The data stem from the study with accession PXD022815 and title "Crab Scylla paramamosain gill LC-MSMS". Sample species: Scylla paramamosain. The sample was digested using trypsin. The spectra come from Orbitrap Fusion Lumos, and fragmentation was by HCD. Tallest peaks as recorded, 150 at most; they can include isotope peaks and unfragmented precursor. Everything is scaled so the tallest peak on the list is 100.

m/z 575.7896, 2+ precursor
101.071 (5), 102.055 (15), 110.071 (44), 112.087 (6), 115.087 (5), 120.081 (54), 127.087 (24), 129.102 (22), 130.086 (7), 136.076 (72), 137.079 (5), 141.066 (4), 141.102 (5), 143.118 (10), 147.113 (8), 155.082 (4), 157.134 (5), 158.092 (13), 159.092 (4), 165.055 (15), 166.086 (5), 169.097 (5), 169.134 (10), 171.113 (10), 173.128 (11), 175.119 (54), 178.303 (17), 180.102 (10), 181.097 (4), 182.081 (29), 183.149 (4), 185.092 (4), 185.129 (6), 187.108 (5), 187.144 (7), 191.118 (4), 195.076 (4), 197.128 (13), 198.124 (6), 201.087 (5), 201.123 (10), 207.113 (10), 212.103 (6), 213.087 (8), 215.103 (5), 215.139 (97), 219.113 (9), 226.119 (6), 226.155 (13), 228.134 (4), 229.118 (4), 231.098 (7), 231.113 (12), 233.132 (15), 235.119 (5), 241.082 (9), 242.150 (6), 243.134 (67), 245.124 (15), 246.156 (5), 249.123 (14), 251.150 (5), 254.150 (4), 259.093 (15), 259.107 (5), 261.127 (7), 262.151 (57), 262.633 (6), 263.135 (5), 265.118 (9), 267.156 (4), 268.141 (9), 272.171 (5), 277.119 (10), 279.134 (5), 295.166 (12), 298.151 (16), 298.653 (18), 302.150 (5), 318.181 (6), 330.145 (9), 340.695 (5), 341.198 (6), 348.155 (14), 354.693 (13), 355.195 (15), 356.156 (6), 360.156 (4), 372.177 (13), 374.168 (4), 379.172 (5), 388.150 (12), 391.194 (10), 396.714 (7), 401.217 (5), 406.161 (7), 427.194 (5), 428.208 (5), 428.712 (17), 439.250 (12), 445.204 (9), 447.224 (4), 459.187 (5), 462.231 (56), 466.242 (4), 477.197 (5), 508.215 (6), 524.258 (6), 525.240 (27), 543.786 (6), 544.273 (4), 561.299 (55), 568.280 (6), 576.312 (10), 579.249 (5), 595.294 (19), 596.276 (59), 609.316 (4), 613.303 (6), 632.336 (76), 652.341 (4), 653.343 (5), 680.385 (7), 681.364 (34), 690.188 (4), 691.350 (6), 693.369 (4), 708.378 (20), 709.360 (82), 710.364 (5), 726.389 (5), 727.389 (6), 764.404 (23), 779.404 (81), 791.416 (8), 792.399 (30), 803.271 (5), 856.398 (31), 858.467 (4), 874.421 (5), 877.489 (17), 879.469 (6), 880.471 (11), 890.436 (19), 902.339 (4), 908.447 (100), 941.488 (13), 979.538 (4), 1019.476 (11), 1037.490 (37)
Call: LEEFAVAESR
Certainty: very strong
Mods: none
Calculated mass: 1149.5666 Da
Precursor mass error: -1.7 ppm
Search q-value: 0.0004
Protein's organism: Scylla paramamosain
Order not shown by the fragments: none
Annotation: imm(E) 102.055 | imm(R-NH3) 112.087 | imm(F) 120.081 | int. AV-CO 143.118 | y1-NH3 158.092 | int. AV 171.113 | y1 175.119 | int. FA-CO 191.118 | int. AE 201.087 | a2 215.139 | int. FA 219.113 | int. EE-CO 231.098 | int. EE-H2O 241.082 | int. AVA 242.150 | b2 243.134 | y2-NH3 245.124 | int. EF-CO 249.123 | int. EE 259.093 | int. EF-H2O 259.107 | y2 262.151 | int. EF 277.119 | int. FAV 318.181 | int. EFA-H2O 330.145 | int. EFA 348.155 | b3 372.177 | y3-NH3 374.168 | int. EEF-H2O 388.150 | y3 391.194 | int. EEF 406.161 | y4-NH3 445.204 | int. EFAV 447.224 | y4 462.231 | int. EEFA 477.197 | y5-NH3 544.273 | y5 561.299 | y6 632.336 | y7 779.404 | y8-H2O 890.436 | y8 908.447 | y9-H2O 1019.476 | y9 1037.490